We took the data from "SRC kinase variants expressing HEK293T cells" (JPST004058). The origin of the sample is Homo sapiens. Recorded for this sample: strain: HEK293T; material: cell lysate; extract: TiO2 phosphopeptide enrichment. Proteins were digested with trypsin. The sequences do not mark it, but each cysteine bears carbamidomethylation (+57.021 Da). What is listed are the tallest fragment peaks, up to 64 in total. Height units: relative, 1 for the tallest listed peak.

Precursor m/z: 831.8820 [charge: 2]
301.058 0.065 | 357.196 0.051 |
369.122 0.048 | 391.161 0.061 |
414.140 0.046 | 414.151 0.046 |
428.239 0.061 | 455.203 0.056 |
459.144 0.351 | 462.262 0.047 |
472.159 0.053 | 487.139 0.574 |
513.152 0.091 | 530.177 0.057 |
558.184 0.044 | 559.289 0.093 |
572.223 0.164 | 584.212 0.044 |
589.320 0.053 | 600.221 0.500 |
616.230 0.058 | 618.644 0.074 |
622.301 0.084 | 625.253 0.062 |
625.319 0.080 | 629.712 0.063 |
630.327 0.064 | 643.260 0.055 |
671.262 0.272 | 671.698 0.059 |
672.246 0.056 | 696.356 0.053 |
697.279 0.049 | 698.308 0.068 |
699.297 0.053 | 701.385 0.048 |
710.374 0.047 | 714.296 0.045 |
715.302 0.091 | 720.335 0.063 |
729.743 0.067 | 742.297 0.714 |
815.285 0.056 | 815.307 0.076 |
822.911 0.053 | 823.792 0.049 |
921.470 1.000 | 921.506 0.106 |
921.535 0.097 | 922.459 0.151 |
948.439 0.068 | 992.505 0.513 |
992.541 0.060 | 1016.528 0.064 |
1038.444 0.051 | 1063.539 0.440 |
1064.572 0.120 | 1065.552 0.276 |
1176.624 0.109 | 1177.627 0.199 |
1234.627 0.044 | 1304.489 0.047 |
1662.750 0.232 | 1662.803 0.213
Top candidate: Y[Phospho]GWLAAPQAYVSEK
ID confidence: 99%
Competing matches: nothing close
Modifications: phosphorylation on Y1
Calculated mass: 1661.7491 Da
Error: +0.2 ppm
Intensity explained: 62%
Bonds covered: 9 of 13
From protein: 1,4-alpha-glucan-branching enzyme (GBE1, Q04446)
Protein positions: 594-607
Organism: Homo sapiens
Precursor neutral mass: 1661.749 Da
Matched peaks: y4 462.262; y5 +Y 625.319; y6 +A 696.356; y8 +PQ 921.470; y9 +A 992.505; y10 +A 1063.539; y11 +L 1176.624; y13²⁺ +GW 710.374; b2 +Y[Phospho]G 301.058; b3 +W 487.139; b4 +L 600.221; b5 +A 671.262; b6 +A 742.297; b9 +PQA 1038.444; a3 459.144; a4 572.223; a5 643.260; a6 714.296; prec 1662.750; PQAYV internal 559.289